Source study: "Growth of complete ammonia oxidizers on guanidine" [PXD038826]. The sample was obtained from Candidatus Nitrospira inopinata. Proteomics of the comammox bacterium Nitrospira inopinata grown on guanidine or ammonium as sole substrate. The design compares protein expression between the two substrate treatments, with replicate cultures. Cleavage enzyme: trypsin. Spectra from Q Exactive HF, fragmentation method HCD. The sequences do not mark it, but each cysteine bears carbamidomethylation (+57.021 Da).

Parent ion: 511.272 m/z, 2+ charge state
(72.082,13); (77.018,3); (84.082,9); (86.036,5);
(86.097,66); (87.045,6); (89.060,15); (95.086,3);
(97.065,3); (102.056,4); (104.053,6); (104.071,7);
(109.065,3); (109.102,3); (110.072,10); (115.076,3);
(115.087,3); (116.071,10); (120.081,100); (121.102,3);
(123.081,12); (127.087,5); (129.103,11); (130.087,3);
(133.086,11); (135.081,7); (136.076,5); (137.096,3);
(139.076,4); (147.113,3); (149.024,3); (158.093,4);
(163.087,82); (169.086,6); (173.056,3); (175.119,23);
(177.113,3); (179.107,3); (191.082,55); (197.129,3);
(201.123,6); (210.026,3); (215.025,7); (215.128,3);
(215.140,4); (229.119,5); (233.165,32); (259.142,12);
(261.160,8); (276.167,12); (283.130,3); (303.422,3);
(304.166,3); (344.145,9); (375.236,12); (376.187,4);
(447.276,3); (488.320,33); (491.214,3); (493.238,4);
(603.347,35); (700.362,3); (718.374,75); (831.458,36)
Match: [Carbamyl]-FLDDLVTR, highly likely
Chemical formula: C45H72N12O15
Share of listed intensity explained: 69%
Bonds covered: 7 of 7
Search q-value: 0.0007
Precursor neutral mass: 1020.529 Da
Residues the ladder does not order: none
Labelled peaks: 175.12 (y1), 276.17 (y2), 375.24 (y3), 488.32 (y4), 603.35 (y5), 718.37 (y6), 831.46 (y7), 191.08 (b1), 304.17 (b2), 158.09 (y1-NH3), 259.14 (y2-NH3), 700.36 (y6-H2O), 163.09 (a1), 201.12 (internal VT), 229.12 (internal LD), 344.15 (internal LDD), 72.08 (imm. V), 86.10 (imm. L/I), 120.08 (imm. F)